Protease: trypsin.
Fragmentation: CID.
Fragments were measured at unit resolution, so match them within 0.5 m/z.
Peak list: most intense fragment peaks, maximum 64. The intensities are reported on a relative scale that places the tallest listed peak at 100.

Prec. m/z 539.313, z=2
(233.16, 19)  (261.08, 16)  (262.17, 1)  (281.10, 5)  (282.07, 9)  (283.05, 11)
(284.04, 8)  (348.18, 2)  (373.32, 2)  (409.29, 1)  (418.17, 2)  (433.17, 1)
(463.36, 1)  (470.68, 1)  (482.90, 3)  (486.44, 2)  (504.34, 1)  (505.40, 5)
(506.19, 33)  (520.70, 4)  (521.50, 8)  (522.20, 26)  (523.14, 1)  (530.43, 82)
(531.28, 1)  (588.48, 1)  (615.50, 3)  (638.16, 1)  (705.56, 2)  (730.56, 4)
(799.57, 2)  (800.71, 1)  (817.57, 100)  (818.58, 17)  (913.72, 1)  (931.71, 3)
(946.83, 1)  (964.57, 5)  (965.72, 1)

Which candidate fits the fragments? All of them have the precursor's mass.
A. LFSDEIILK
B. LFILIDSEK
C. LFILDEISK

A, which is LFSDEIILK. Matches (b and y ions) = 13 for A, 6 for B and 6 for C.

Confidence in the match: firm, 99%
Peak labels: 817.57 is y7; 530.43 is p-H2O 2+; 233.16 is a2; 261.08 is b2; 964.57 is y8; 730.56 is y6; 931.71 is b8; 615.50 is y5; 482.90 is y8 2+; 799.57 is y7-H2O; 705.56 is b6; 965.72 is y8 13C; 800.71 is y7-H2O 13C